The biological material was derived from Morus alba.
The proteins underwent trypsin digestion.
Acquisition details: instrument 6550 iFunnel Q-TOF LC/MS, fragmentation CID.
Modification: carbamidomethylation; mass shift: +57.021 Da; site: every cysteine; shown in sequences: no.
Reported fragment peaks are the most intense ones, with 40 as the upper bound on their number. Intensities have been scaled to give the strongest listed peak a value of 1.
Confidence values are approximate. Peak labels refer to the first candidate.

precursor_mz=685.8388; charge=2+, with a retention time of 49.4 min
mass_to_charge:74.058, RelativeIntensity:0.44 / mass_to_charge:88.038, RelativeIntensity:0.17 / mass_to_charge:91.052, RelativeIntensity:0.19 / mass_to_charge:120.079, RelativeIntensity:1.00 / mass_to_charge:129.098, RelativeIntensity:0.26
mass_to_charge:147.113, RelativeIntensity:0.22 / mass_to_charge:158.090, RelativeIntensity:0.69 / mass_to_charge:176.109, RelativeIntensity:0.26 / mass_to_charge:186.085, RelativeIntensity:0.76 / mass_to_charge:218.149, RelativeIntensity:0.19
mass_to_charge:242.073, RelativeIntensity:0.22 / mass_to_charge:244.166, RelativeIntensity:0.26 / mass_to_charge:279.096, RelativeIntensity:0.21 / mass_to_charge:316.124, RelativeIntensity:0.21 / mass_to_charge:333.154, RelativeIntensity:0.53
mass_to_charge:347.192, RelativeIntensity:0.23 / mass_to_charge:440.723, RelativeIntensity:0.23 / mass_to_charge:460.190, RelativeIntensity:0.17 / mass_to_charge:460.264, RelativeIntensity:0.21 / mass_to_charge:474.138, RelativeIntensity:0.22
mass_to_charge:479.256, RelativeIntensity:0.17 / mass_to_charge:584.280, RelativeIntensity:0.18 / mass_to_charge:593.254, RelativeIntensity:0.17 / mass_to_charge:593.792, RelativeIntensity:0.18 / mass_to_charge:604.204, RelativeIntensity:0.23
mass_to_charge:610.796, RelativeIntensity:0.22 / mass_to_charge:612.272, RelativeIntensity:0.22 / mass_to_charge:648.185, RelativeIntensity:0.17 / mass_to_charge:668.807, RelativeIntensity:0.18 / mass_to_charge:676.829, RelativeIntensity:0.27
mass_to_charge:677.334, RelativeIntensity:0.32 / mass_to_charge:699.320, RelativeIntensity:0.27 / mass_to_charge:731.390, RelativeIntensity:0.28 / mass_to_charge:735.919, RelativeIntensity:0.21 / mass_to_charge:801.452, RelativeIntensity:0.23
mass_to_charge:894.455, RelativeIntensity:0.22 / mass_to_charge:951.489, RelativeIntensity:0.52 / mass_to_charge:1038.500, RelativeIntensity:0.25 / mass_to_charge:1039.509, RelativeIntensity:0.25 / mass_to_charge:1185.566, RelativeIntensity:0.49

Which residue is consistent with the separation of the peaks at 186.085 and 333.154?
A residue mass of 147.068, that of phenylalanine (F), matches the observed gap of 147.069.

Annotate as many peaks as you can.
y1 147.113, y2 218.149, y3 347.192, y7 731.390, y8 894.455, y9 951.489, y10 1038.500, y11 1185.566, b2 186.085, b3 333.154, y11-18^2 584.280, b3-17 316.124, a2 158.090, prec-18^2 676.829, immonium D 88.038, immonium F 120.079, prec-18^2 M+1 677.334, y10 M+1 1039.509

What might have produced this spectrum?
NAFSGYGDVIEAK
Estimated confidence: high, 90%
Other possibilities: nothing close

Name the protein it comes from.
Glycine-rich RNA-binding protein 2 (L484_014790, W9SKJ8, Morus notabilis), residues 80 to 92.

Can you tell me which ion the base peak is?
The peak at m/z 120.079 is immonium F: the immonium ion of phenylalanine.

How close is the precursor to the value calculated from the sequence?
Compared with the calculated m/z (685.8330), the error amounts to +8.5 ppm.